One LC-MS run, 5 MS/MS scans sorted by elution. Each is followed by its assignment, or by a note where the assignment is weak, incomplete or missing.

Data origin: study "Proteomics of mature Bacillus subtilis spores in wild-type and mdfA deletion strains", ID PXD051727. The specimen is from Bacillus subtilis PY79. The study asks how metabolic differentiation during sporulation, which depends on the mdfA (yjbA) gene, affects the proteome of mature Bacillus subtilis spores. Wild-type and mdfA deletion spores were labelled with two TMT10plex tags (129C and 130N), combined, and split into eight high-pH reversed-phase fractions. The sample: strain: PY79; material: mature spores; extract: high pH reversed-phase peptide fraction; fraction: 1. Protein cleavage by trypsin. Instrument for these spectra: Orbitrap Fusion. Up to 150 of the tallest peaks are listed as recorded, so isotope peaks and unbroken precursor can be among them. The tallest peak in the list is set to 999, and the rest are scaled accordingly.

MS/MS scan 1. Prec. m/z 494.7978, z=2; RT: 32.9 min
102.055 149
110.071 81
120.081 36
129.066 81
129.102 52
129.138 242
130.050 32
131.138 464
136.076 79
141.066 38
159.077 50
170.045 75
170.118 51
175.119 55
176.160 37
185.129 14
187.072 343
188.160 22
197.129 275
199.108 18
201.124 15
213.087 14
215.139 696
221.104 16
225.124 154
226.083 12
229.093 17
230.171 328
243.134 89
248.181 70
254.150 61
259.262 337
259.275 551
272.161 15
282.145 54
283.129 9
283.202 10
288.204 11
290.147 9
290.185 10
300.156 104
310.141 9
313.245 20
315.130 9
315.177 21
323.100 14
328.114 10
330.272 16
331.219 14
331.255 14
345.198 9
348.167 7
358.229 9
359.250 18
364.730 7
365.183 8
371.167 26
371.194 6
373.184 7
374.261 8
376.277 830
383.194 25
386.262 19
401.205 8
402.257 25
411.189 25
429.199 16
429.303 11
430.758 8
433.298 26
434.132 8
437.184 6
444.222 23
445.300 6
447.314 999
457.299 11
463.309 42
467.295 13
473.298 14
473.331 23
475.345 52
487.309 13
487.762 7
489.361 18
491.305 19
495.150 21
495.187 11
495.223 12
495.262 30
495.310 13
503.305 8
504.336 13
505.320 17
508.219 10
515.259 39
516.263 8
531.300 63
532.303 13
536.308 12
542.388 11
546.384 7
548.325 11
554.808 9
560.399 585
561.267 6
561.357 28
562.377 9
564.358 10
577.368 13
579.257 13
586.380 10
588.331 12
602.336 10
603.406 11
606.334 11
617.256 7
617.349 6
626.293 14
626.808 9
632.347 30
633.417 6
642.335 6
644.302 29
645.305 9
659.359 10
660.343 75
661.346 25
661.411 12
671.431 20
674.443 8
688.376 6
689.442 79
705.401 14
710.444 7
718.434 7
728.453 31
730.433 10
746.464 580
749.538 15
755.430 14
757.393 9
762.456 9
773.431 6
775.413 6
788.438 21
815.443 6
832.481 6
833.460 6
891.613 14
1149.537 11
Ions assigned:
376.277 y1
447.314 y2
560.399 y3
689.442 y4
746.464 y5
243.134 b2
300.156 b3
429.199 b4
359.250 y1-NH3
429.303 y2-H2O
542.388 y3-H2O
671.431 y4-H2O
728.453 y5-H2O
364.730 y5-H2O++
225.124 b2-H2O
282.145 b3-H2O
411.189 b4-H2O
102.055 a1
215.139 a2
272.161 a3
401.205 a4
159.077 int. GE-CO
185.129 int. LA
187.072 int. GE
371.194 int. GELA
230.171 tag ion
129.138 reporter
131.138 reporter
Peptide matches: {"EIGELAK(tmt)": "very high"}
Chemical formula: C41[13C]4H78N9[15N]O14
Mass error: +0.7 ppm

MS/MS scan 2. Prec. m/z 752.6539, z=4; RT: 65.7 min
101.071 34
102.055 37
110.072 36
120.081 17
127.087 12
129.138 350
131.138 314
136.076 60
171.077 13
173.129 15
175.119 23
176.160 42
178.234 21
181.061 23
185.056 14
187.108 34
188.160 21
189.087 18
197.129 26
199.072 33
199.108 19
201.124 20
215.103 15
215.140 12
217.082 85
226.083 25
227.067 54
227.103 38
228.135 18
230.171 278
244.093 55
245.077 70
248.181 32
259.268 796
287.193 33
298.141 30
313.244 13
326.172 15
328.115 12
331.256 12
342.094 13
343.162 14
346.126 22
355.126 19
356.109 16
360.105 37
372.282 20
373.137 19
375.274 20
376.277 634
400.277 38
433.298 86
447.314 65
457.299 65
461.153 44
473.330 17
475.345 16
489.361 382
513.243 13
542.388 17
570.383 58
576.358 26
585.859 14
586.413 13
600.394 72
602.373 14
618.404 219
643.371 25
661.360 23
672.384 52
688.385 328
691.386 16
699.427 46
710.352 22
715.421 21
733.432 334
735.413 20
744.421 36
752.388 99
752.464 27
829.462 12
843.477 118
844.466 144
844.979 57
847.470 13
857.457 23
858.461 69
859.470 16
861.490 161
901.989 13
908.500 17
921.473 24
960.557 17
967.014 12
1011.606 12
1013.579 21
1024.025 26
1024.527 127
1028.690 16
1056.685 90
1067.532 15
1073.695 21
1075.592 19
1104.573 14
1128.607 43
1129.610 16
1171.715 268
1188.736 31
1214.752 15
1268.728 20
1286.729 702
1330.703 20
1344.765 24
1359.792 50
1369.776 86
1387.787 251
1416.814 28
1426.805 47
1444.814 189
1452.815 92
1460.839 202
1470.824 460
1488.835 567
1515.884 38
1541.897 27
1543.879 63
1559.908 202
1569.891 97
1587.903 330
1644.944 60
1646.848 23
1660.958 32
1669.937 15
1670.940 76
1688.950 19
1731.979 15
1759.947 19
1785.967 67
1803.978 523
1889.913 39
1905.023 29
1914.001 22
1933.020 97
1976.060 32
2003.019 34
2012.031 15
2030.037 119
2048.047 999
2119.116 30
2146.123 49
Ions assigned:
376.277 y1
489.361 y2
618.404 y3
733.432 y4
861.490 y5
960.557 y6
1075.592 y7
287.193 b1
400.277 b2
457.299 b3
570.383 b4
699.427 b5
1056.685 b6
1171.715 b7
1286.729 b8
1387.787 b9
1488.835 b10
1587.903 b11
1688.950 b12
844.979 b12++
1803.978 b13
1933.020 b14
967.014 b14++
2048.047 b15
1024.527 b15++
600.394 y3-H2O
715.421 y4-H2O
843.477 y5-H2O
844.466 y5-NH3
1268.728 b8-H2O
1369.776 b9-H2O
1470.824 b10-H2O
1569.891 b11-H2O
1670.940 b12-H2O
1785.967 b13-H2O
2030.037 b15-H2O
372.282 a2
542.388 a4
1028.690 a6
1359.792 a9
1460.839 a10
1559.908 a11
1660.958 a12
1905.023 a14
173.129 int. TV-CO
187.108 int. DV-CO
189.087 int. DT-CO
199.072 int. DT-H2O
201.124 int. TV
215.103 int. DV
217.082 int. DT
227.067 int. DE-H2O
228.135 int. VQ
244.093 int. QN(deam)
245.077 int. DE
328.115 int. TDE-H2O
342.094 int. DED-H2O
343.162 int. DVQ
346.126 int. TDE
355.126 int. QN(deam)E-H2O
360.105 int. DED
373.137 int. QN(deam)E
461.153 int. TDED
101.071 imm(Q)
102.055 imm(E)
230.171 tag ion
129.138 reporter
131.138 reporter
Peptide matches: {"(tmt)-GLGIEK(tmt)DDTTVTDEDVQN(deam)ELK(tmt)": "very high"}
Chemical formula: C120[13C]12H218N27[15N]3O48
Mass error: +0.4 ppm

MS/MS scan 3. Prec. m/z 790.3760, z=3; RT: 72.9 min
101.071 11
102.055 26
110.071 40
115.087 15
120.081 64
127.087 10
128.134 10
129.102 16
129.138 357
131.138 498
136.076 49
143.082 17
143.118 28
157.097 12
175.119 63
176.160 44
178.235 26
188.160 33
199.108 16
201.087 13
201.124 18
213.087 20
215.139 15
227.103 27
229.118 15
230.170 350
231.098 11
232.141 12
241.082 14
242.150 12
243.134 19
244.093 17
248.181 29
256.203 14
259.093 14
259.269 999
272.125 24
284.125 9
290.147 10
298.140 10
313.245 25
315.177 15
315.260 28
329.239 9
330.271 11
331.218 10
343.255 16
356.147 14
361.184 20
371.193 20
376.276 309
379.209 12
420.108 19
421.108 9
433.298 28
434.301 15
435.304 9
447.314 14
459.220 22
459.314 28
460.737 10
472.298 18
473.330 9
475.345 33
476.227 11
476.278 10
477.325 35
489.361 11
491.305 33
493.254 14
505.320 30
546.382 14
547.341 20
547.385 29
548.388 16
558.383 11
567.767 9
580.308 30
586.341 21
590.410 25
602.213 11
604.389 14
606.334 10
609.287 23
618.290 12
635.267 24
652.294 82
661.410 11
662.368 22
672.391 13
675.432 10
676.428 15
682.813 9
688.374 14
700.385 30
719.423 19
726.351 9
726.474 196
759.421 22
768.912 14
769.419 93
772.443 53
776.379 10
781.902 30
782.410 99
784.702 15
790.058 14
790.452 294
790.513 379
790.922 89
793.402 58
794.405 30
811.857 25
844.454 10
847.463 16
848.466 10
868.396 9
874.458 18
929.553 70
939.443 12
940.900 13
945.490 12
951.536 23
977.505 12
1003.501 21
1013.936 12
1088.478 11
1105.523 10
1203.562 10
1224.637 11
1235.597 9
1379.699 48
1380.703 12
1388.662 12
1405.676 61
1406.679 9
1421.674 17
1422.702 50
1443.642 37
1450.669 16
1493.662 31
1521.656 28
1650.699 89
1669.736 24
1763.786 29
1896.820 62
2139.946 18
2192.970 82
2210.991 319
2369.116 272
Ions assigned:
175.119 y1
232.141 y2
379.209 y3
493.254 y4
606.334 y5
719.423 y6
977.505 y8
1235.597 y10
1669.736 y14
1013.936 y17++
343.255 b1
472.298 b2
586.341 b3
700.385 b4
1521.656 b11
1650.699 b12
1763.786 b13
476.227 y4-NH3
940.900 y16-NH3++
315.260 a1
672.391 a4
1493.662 a11
784.702 parent-NH3+++
2369.116 parent
102.055 imm(E)
120.081 imm(F)
230.170 tag ion
128.134 reporter
129.138 reporter
131.138 reporter
Peptide matches: {"(tmt)-IENNPEGEEEEELINFGR with a sodium ion in place of a proton (+21.982 Da); the site is not settled": "low"}

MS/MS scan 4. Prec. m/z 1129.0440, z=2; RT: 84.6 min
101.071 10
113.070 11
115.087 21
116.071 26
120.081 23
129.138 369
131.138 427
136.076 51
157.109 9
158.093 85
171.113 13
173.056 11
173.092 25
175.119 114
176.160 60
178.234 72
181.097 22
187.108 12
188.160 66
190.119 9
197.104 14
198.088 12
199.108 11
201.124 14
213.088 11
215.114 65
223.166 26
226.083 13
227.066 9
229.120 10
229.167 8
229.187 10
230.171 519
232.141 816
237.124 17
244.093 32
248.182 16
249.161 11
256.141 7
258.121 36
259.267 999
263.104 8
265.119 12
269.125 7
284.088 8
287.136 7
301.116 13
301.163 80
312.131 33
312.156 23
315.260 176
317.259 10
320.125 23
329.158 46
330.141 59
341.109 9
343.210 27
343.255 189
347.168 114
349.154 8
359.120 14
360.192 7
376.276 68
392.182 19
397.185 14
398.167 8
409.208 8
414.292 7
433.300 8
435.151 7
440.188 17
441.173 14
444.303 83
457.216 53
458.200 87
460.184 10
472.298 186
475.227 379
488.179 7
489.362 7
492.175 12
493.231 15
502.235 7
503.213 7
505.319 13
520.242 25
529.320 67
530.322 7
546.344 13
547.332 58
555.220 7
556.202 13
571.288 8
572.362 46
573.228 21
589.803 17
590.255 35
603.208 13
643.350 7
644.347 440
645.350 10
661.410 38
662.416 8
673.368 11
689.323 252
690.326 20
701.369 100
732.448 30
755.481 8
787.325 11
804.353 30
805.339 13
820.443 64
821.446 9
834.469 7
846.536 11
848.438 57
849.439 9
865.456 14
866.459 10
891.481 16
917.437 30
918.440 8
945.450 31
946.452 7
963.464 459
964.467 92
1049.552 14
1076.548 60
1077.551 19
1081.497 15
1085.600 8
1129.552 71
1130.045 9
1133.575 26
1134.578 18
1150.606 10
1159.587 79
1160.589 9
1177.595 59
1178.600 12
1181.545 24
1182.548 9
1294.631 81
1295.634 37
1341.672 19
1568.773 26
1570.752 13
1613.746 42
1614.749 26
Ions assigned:
175.119 y1
232.141 y2
347.168 y3
475.227 y4
590.255 y5
689.323 y6
804.353 y7
917.437 y8
1181.545 y10
1294.631 y11
1613.746 y14
343.255 b1
472.298 b2
529.320 b3
644.347 b4
701.369 b5
848.438 b6
963.464 b7
1076.548 b8
1177.595 b9
1568.773 b12
157.109 y1-H2O
158.093 y1-NH3
215.114 y2-NH3
329.158 y3-H2O
330.141 y3-NH3
457.216 y4-H2O
458.200 y4-NH3
573.228 y5-NH3
787.325 y7-NH3
945.450 b7-H2O
1159.587 b9-H2O
315.260 a1
444.303 a2
820.443 a6
173.056 int. GD
201.124 int. DI-CO
229.120 int. DI
237.124 int. TY-CO
244.093 int. DQ
263.104 int. FD
265.119 int. TY
301.116 int. QN(deam)G
320.125 int. DGF
359.120 int. DQN(deam)
392.182 int. YLD
435.151 int. DGFD
493.231 int. DITY
101.071 imm(Q)
120.081 imm(F)
136.076 imm(Y)
230.171 tag ion
129.138 reporter
131.138 reporter
530.322 b3 isotope
645.350 b4 isotope
690.326 y6 isotope
821.446 a6 isotope
849.439 b6 isotope
918.440 y8 isotope
946.452 b7-H2O isotope
964.467 b7 isotope
1077.551 b8 isotope
1160.589 b9-H2O isotope
1178.600 b9 isotope
1182.548 y10 isotope
1295.634 y11 isotope
1614.749 y14 isotope
Peptide matches: {"(tmt)-LEGDGFDITYLDVDQN(deam)GR": "very high"}
Chemical formula: C95[13C]4H150N23[15N]O36
Mass error: -0.6 ppm

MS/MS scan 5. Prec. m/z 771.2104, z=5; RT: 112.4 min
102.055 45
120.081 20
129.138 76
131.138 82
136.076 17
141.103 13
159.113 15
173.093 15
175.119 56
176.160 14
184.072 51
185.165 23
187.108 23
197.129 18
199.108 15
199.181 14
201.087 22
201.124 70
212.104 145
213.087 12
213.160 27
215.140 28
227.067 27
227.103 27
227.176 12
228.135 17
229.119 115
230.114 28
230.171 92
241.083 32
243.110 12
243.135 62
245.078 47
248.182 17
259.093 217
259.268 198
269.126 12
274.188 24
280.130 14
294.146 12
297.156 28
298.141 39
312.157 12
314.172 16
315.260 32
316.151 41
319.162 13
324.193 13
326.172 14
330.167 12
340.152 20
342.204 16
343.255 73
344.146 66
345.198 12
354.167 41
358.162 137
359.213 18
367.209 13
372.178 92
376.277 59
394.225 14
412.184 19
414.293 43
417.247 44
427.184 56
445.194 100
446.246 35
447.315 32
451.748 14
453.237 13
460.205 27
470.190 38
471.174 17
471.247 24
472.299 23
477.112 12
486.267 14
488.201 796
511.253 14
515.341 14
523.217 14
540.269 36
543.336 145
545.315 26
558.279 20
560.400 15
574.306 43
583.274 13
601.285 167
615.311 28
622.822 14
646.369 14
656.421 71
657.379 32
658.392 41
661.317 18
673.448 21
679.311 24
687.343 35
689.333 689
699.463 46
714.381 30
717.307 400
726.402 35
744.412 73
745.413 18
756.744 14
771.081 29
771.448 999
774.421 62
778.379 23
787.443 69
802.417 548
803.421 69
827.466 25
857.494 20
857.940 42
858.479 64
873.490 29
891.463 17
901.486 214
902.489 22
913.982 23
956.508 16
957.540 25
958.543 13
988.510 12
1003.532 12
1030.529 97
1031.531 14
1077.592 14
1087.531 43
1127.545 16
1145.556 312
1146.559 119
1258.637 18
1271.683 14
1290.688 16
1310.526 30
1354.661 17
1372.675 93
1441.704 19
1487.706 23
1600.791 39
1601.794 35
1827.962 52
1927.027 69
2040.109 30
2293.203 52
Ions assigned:
175.119 y1
417.247 y3
1087.531 y9
1372.675 y11
1487.706 y12
1600.791 y13
913.982 y15++
359.213 b1
472.299 b2
543.336 b3
657.379 b4
744.412 b5
857.494 b6
615.311 y5-H2O
714.381 y6-H2O
1354.661 y11-H2O
726.402 b5-H2O
515.341 a3
102.055 imm(E)
230.171 tag ion
129.138 reporter
131.138 reporter
745.413 b5 isotope
1601.794 y13 isotope
Peptide matches: {"(tmt)-EIANSITAN(deam)QPEAELIVLLIDERPEEVTDIER via the M+2 peak": "low", "(tmt)-EIANSITANQPEAELIVLLIDERPEEVTDIER via the M+3 peak": "very low", "(tmt)-EIANSITANQ(deam)PEAELIVLLIDERPEEVTDIER via the M+2 peak": "very low"}
A deamidated peptide is hard to tell from a heavier isotope of the unmodified one.